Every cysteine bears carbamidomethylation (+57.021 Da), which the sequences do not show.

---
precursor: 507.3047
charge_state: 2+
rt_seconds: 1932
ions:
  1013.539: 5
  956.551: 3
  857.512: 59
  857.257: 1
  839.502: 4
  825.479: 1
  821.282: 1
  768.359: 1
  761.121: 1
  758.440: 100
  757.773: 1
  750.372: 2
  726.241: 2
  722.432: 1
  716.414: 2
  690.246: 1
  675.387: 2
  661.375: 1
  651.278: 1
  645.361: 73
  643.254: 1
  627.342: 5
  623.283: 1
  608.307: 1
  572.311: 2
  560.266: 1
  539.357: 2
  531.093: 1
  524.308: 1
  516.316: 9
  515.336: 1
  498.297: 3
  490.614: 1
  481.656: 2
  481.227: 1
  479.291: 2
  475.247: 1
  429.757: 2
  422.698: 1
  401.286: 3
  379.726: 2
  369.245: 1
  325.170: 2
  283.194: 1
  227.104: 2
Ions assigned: y3 +ILR at 401.286; y4 +D at 516.316; y5 +E at 645.361; y6 +I at 758.440; y6++ at 379.726; y7 +V at 857.512; b4 at 369.245; b5 +E at 498.297; b8 +DIL at 839.502; y5-H2O at 627.342
Proposed peptide: GVVIEDILR - near certain
Modifications: none | Calculated monoisotopic mass: 1012.5917 Da | Mass error: +3.1 ppm | Matched intensity: 82% | Stretches of unproven order: G1-V2

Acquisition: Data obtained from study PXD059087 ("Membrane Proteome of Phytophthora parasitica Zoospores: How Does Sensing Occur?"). The sample originates from Phytophthora nicotianae. Digested with trypsin. Instrument: timsTOF Pro.